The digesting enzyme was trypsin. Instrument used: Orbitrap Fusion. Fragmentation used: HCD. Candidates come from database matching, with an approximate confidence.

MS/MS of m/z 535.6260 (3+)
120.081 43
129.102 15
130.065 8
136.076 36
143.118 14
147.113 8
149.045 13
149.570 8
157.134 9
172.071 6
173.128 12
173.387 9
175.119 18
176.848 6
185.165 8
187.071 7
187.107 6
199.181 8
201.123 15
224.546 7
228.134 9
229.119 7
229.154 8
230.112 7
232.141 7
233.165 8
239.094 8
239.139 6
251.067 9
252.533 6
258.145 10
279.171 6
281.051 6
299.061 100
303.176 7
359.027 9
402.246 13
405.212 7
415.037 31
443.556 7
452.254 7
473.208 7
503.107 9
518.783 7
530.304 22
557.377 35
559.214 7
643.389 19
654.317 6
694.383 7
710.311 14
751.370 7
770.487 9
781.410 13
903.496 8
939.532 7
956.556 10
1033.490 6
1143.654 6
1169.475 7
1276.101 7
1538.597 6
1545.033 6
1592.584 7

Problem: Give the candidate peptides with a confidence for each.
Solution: VTISVSDPYIQVQR (prob. 0.99)

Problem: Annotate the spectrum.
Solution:
- 136.08: Y immonium
- 530.30: y4+
- 643.39: y5+
- 175.12: y1+
- 201.12: b2+
- 402.25: y3+
- 781.41: b8-H2O+
- 173.13: a2+
- 903.50: y7+
- 303.18: y2+
- 405.21: internal YIQ
- 452.25: y7++

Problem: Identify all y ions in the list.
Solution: y1, y2, y3, y4, y5 and y7.